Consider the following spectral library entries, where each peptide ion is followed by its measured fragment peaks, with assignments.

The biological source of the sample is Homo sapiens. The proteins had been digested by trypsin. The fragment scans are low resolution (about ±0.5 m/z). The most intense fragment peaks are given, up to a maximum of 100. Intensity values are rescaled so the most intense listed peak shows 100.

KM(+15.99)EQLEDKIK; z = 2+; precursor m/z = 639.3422
242.13 3 y2-H2O+
260.17 2 y2+
276.10 2
361.16 3
362.12 1
370.23 2
388.31 6 y3+
389.34 2 y3+ 13C
395.54 1
468.24 1
470.03 1
493.19 2
503.27 3 y4+
533.99 5
543.51 5
557.49 7
566.46 13 b9++ or y9-H2O++
575.39 29 y9++
598.56 16
607.49 100
608.42 19
622.16 19
630.53 68 p-H2O++
631.46 25
680.33 2
711.23 1
728.75 1
745.54 2
746.45 1
775.41 3 b6+
776.49 1 b6+ 13C
777.30 1
793.39 1
826.49 3
827.52 2
855.50 1
856.65 1
873.54 4 y7+
890.35 11 b7+
891.38 4 b7+ 13C
908.46 1
919.43 4
920.47 2
922.50 2
946.46 1
1002.53 5 y8+
1003.52 4 y8+ 13C
1018.47 4 b8+
1019.57 2 b8+ 13C
1035.46 4
1036.40 7
1037.45 2
1068.58 3
1085.52 2
1086.60 1
1113.54 2
1131.58 4
1132.54 2
1149.57 4 y9+
1150.70 2 y9+ 13C
Certainty: 99%

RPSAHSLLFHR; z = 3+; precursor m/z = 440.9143
157.04 2
158.01 1
172.96 1
175.13 8 y1+
186.90 1
225.13 1
252.97 2
261.38 12
275.23 10 b5++
286.72 3 y4++
309.48 19
310.34 4
312.09 5 y2+
318.78 17 b6++
352.35 16
361.26 11
366.14 23 b7-H2O++
375.30 26 b7++
415.31 14
422.86 16 b8-H2O++
429.05 45
431.66 15 b8++
432.45 12
434.96 100 p-H2O+++
459.27 31 y3+
482.37 3
496.46 3 b9-H2O++
505.37 4 b9++
521.24 3
549.23 14 b5+
550.90 6
552.84 10
564.72 6
572.43 28 y4+
573.63 18
574.31 7
618.28 4 b6-H2O+
622.60 11
631.33 8
631.94 4
636.43 3 b6+
685.49 8 y5+
686.43 4 y5+ 13C
708.76 1
749.54 3 b7+
754.31 1
772.36 12 y6+
773.48 3 y6+ 13C
844.41 3 b8-H2O+
862.42 2 b8+
991.33 2
991.94 1
1009.48 3 b9+
Certainty: 99%

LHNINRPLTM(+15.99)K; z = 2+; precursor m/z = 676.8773
234.03 1
251.15 2 b2+
331.31 1
365.34 1
408.21 1
468.38 3
478.16 1
491.78 4
492.41 3
530.72 1
541.38 2
543.32 2
551.72 4 y9++
553.53 1
598.11 4
604.08 6
605.24 4
613.00 3
620.62 4 y10++
636.70 7
645.04 100
659.50 9
662.19 3
668.03 20 p-H2O++
748.46 5 b6+
875.50 4 y7+
886.06 1
958.57 2 b8+
974.42 2
989.43 1
993.55 1
1015.51 2
1038.52 3
1039.53 2
1042.60 1
1059.89 1
1085.45 1
1102.51 12 y9+
1103.34 4 y9+ 13C
Certainty: 99%

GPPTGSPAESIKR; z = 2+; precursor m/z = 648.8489
249.15 2
252.17 3 b3+
257.03 1
276.39 1
277.11 2
308.19 2
315.13 1
322.22 2
326.03 1
335.20 2 b4-H2O+
353.20 3 b4+
392.30 3
404.31 2
405.25 2
410.33 4
412.28 2
423.24 8
461.21 4
472.63 3
479.21 11 b6-H2O+
480.32 5
497.17 6 b6+
503.28 7 y4+
507.88 4
563.01 8
568.44 3
571.96 27 y11++
572.85 4
620.31 11 y12++
621.01 7
627.94 8
631.09 35
632.17 21
633.13 7
639.97 100 p-H2O++
640.90 14
689.31 1
719.11 2
724.71 2
746.34 1
776.41 3 b9-H2O+
778.40 1
794.41 2 b9+
800.42 33 y7+
801.42 19 y7+ 13C
802.46 2
853.40 1
863.45 2
871.28 3
882.32 2
887.49 12 y8+
888.50 4 y8+ 13C
889.56 3
904.38 2
944.42 21 y9+
945.53 7 y9+ 13C
946.49 2
947.50 1
968.60 1
995.49 2
1006.57 1
1027.47 1
1045.47 12 y10+
1046.52 9 y10+ 13C
1055.45 1
1122.62 7 b12+
1124.62 6 y11-H2O+
1125.61 3
1126.64 2
1142.54 31 y11+
1143.49 23 y11+ 13C
1144.55 6
1145.57 3
Certainty: 99%

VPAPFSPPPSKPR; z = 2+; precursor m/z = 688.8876
216.96 2
236.12 1
245.08 5
250.16 1 b3-H2O+
251.12 2 b3-NH3+
268.08 3 b3+
269.08 2
272.28 2 y2+
314.20 3
332.11 7
336.98 2
341.44 4 y6++
389.89 10 y7++
403.28 3
413.31 9
424.28 10 y8-H2O++
425.03 3
433.48 14 y8++
434.31 3
441.66 2
493.62 2
500.33 5
512.28 4 b5+
525.04 3
546.50 18 y10-H2O++
555.48 100 y10++
556.39 14
581.48 18
582.43 8
591.01 28 y11++
599.31 11 b6+
639.54 54 y12++
640.56 13
657.14 14
661.18 9
670.56 11
671.50 17
680.00 49 p-H2O++
681.24 16
731.48 2
761.52 3 y7-NH3+
778.48 91 y7+
779.51 41 y7+ 13C
780.56 7
793.58 2
806.38 6
807.22 2
843.59 4
863.01 4
865.49 26 y8+
866.58 12 y8+ 13C
867.58 2
871.45 2
894.42 2
920.72 3
930.57 4
950.60 2
954.62 2
958.77 1
959.55 2 b10-H2O+
1012.57 6 y9+
1013.49 2 y9+ 13C
1014.49 1
1092.63 1
1105.62 3 b11+
1106.73 2 b11+ 13C
1109.57 23 y10+
1110.59 15 y10+ 13C
1111.79 2
1180.63 16 y11+
1181.65 9 y11+ 13C
1182.76 1
Certainty: 99%